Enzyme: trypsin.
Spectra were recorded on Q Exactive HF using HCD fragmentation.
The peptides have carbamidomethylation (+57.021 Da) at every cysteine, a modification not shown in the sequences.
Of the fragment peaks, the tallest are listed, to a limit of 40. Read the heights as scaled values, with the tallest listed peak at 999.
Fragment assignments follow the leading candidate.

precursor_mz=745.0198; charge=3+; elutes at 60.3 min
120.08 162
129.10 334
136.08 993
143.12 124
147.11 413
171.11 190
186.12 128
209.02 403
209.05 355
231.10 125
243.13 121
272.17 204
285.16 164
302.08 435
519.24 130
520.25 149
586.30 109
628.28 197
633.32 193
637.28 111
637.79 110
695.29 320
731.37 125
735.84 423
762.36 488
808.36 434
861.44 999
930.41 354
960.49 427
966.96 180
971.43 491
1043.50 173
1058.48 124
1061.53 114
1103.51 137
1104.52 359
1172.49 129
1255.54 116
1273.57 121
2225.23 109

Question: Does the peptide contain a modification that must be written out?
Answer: No, there is none to report.

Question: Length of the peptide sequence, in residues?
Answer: 18 residues long.

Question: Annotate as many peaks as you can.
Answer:
147.11	y1
633.32	y5
762.36	y6
861.44	y7
960.49	y8
1061.53	y9
695.29	b5
808.36	b6
971.43	b7
1058.48	b8
1172.49	b9
1273.57	b10
637.28	b10++
129.10	y1-H2O
1255.54	b10-H2O
628.28	b10-H2O++
136.08	Imm-Y

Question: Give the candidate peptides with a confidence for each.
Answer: YRMDELYSNTVVENDKEK
Assignment confidence: near certain, 99%
Alternative assignments: n/a